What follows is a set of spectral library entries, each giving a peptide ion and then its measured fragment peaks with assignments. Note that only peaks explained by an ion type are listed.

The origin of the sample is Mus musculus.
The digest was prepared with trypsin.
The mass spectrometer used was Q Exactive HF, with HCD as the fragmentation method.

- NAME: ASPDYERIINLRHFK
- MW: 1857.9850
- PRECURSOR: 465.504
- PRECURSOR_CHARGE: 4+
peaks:
102.055,2 = imm(E);110.072,10 = imm(H);120.081,100 = imm(F);129.102,15 = y1-H2O;130.087,9 = y1-NH3
131.082,19 = a2;136.076,5 = imm(Y);147.113,16 = y1;157.097,2 = int. SP-CO;159.077,15 = b2
167.082,2 = int. SP-H2O;185.092,5 = int. SP;213.087,6 = int. PD;294.181,3 = y2;425.986,16 = y13++++
426.238,15 = y13++++ isotope;496.954,6 = y11+++;497.287,7 = y11+++ isotope;535.296,11 = y12+++;567.647,27 = y13+++
663.389,3 = y10++;736.416,4 = y11-NH3++;744.927,12 = y11++;793.440,3 = y12-H2O++;793.930,6 = y12-NH3++
802.441,22 = y12++;814.473,2 = y6
Match confidence: very strong

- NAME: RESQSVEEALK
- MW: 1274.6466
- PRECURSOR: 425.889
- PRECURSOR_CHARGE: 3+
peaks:
101.071,15 = imm(Q);102.055,38 = imm(E);129.102,94 = y1-H2O;129.113,5 = a1;130.086,66 = y1-NH3
147.113,97 = y1;159.113,21 = int. SV-CO;187.108,6 = int. SV;201.088,7 = int. EA;201.124,11 = int. VE-CO
229.118,7 = int. VE;259.093,14 = int. EE;260.197,28 = y2;285.635,34 = b5-H2O++;286.150,18 = b2
312.119,15 = int. EEA-H2O;330.130,29 = int. EEA;331.234,28 = y3;355.173,6 = b3-H2O;373.184,28 = b3
460.277,25 = y4;473.249,7 = a4;501.240,58 = b4;560.279,23 = y10++;570.263,58 = b5-H2O
571.242,17 = b5-NH3;588.273,73 = b5;589.322,100 = y5;687.339,7 = b6;688.392,29 = y6
775.422,21 = y7
Match confidence: very strong

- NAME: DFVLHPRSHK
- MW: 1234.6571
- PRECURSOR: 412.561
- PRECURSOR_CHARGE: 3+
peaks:
110.071,56 = imm(H);120.081,39 = imm(F);129.102,55 = y1-H2O;130.086,37 = y1-NH3;147.113,45 = y1
223.155,4 = int. LH-CO;235.108,100 = a2;251.151,21 = int. LH;263.103,15 = b2;284.171,11 = y2
303.677,4 = y5-H2O++;350.219,13 = int. VLH;372.204,12 = y6-H2O++;381.211,29 = y6++;428.749,4 = y7-H2O++
437.756,20 = y7++;487.294,35 = y8++;606.348,10 = y5-H2O;607.338,5 = y5-NH3;624.358,64 = y5
761.413,11 = y6
Match confidence: very strong

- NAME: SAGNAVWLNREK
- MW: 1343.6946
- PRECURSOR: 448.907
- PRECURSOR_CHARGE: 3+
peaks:
102.055,20 = imm(E);129.102,71 = y1-H2O;130.087,44 = y1-NH3;131.082,100 = a2;147.113,52 = y1
159.077,39 = b2;159.092,14 = imm(W);243.109,43 = int. AGN;342.179,6 = int. GNAV;423.236,13 = y6++
472.773,7 = y7++;508.291,11 = y8++;546.300,20 = y4;593.820,15 = y10++;659.385,32 = y5
845.464,74 = y6;944.536,17 = y7
Match confidence: very strong

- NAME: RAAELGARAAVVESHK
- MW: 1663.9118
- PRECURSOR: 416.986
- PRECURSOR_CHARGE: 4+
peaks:
102.055,71 = imm(E);110.071,36 = imm(H);129.102,69 = y1-H2O;130.087,45 = y1-NH3;147.113,65 = y1
299.184,11 = b3;371.205,8 = y3;428.227,31 = b4;484.275,85 = b10++;533.811,88 = b11++
562.813,30 = y11++;583.353,16 = b12++;599.320,24 = y5;719.393,100 = y14++
Match confidence: very strong